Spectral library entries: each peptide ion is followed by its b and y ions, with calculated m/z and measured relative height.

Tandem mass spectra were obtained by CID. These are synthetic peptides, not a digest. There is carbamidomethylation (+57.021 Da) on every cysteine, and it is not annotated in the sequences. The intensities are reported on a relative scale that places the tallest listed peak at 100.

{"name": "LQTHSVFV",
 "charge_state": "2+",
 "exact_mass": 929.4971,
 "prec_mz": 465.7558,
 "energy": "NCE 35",
 "mz": [242.150,265.155,333.682,343.198,345.184,364.223,407.216,409.214,451.255,480.257,567.289,588.314,666.357,689.362,813.425,817.420],
 "intensity": [15,94,9,11,1,4,73,3,8,7,3,3,99,39,100,3],
 "label": ["b2+","y2+","b6++","b3+","y6++","y3+","b7++","y7++","y4+","b4+","b5+","y5+","b6+","y6+","b7+","y7+"]}

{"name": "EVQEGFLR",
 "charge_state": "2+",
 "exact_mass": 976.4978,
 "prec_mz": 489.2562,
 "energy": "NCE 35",
 "mz": [175.119,229.118,288.203,311.171,357.177,375.201,424.735,435.271,543.241,621.336,690.309,749.394,803.393],
 "intensity": [32,9,100,4,8,58,5,28,1,85,3,32,4],
 "label": ["y1+","b2+","y2+","y5++","b3+","y6++","y7++","y3+","b5+","y5+","b6+","y6+","b7+"]}

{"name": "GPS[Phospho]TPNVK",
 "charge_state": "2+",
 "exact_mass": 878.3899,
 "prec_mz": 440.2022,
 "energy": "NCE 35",
 "mz": [147.113,155.081,229.142,246.181,279.666,322.080,360.224,363.165,411.691,423.128,457.277,520.180,558.325,634.223,725.323,733.292],
 "intensity": [6,29,3,10,2,23,4,5,15,7,100,2,50,4,12,4],
 "label": ["y1+","b2+","y4++","y2+","y5++","b3+","y3+","y6++","y7++","b4+","y4+","b5+","y5+","b6+","y6+","b7+"]}

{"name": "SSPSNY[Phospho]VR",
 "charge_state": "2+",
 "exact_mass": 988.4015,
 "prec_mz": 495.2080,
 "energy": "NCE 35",
 "mz": [175.119,451.692,631.260,718.292,815.345],
 "intensity": [20,20,20,20,100],
 "label": ["y1+","y7++","y4+","y5+","y6+"]}

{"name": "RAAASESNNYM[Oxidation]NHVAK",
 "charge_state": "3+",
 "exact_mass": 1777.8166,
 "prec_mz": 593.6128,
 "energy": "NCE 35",
 "mz": [185.614,218.150,227.642,228.146,229.130,284.664,299.183,317.218,337.167,358.181,370.220,439.713,451.210,454.277,457.252,496.735,532.741,553.756,568.320,586.294,597.272,606.259,661.793,663.281,673.326,715.356,731.810,740.828,776.346,781.344,787.369,811.865,816.863,878.419,901.412,992.462,1064.476,1211.511],
 "intensity": [6,19,2,2,2,6,6,18,1,7,16,23,21,13,12,27,35,17,37,62,2,3,5,5,25,48,49,4,10,83,79,6,100,25,35,13,7,1],
 "label": ["b4++","y2+","y4++","b2+","b5++","y5++","b3+","y3+","b7++","y6++","b4+","y7++","b9++","y4+","b5+","y8++","b10++","y9++","y5+","b6+","y10++","b11++","y11++","b12++","b7+","y6+","b13++","y13++","y14++","b14++","b8+","y15++","b15++","y7+","b9+","y8+","b10+","b11+"]}

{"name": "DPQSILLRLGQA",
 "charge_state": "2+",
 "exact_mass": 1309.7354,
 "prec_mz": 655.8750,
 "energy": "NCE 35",
 "mz": [213.087,218.114,275.135,329.206,341.146,388.219,428.178,442.290,462.269,485.806,518.811,541.262,544.320,547.322,549.835,598.362,611.351,767.430,770.488,883.572,923.531,970.604,1036.615,1093.636,1098.663],
 "intensity": [2,5,9,2,4,25,15,2,4,4,9,44,82,51,13,24,87,62,100,24,87,20,42,44,4],
 "label": ["b2+","y2+","y3+","y6++","b3+","y4+","b4+","y8++","b8++","y9++","b9++","b5+","y5+","b10++","y10++","y11++","b11++","b7+","y7+","y8+","b8+","y9+","b9+","b10+","y10+"]}

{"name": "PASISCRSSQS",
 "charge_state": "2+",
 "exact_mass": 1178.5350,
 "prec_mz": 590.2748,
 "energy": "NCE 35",
 "mz": [169.097,234.108,256.129,362.656,369.213,386.692,430.208,456.245,462.714,473.724,506.230,537.753,541.748,564.274,724.304,772.377,811.336,859.409,924.420,946.441,1011.452,1082.490],
 "intensity": [6,2,19,2,13,6,6,13,9,9,15,98,74,30,38,13,100,9,28,19,74,11],
 "label": ["b2+","y2+","b3+","y6++","b4+","b7++","b8++","b5+","y8++","b9++","y9++","b10++","y10++","y5+","y6+","b7+","y7+","b8+","y8+","b9+","y9+","y10+"]}